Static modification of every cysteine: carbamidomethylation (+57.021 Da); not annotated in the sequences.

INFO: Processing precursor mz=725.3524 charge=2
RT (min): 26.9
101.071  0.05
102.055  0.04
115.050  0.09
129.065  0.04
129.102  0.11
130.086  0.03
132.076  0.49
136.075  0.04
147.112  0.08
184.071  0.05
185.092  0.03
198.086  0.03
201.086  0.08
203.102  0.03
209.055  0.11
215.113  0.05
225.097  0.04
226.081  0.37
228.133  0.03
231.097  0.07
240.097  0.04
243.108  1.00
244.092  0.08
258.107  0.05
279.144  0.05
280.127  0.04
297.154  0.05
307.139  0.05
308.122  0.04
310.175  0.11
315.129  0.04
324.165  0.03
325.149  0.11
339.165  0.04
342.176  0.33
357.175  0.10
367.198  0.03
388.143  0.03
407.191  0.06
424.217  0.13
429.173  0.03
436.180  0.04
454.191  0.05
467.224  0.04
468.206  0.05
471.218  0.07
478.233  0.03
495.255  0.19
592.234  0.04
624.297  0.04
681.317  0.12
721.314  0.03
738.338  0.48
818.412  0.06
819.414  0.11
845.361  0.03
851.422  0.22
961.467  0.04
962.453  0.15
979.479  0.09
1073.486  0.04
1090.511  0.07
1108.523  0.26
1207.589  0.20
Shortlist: {"NQVEQLGGEANYK": 0.99}
PTMs: none
Chemical formula: C61H96N18O23
Monoisotopic mass: 1448.6896 Da
Backbone bonds with an ion: 11 of 12
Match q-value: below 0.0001
Protein match: Uncharacterized protein (PTTT1_LOCUS25443, A0A8J9X7A8)
Residues whose order the peaks leave open: N1-Q2
Fragment matches:
- 101.071: Imm-Q
- 102.055: Imm-E
- 115.050: internal-GG
- 129.102: y1-H2O
- 130.086: y1-NH3
- 136.075: Imm-Y
- 147.112: y1
- 201.086: internal-EA
- 215.113: a2
- 225.097: b2-H2O
- 226.081: b2-NH3
- 228.133: internal-QV
- 240.097: internal-EQ-H2O
- 243.108: b2
- 244.092: internal-GGE
- 258.107: internal-EQ
- 310.175: y2
- 315.129: internal-EAN
- 324.165: b3-H2O
- 325.149: b3-NH3
- 339.165: internal-QVE-H2O
- 342.176: b3
- 357.175: internal-QVE
- 407.191: y3-NH3
- 424.217: y3
- 454.191: b4-NH3
- 471.218: b4
- 478.233: y4-NH3
- 495.255: y4
- 624.297: y5
- 681.317: y6
- 721.314: y7-NH3
- 738.338: y7
- 851.422: y8
- 961.467: y9-H2O
- 962.453: y9-NH3
- 979.479: y9
- 1090.511: y10-H2O
- 1108.523: y10
- 1207.589: y11

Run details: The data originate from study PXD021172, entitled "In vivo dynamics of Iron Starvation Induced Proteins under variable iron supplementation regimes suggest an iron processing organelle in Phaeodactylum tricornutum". The sample comes from Phaeodactylum tricornutum. Conditions of this sample: material: cells. The protease used was trypsin. The instrument used was Q Exactive Plus.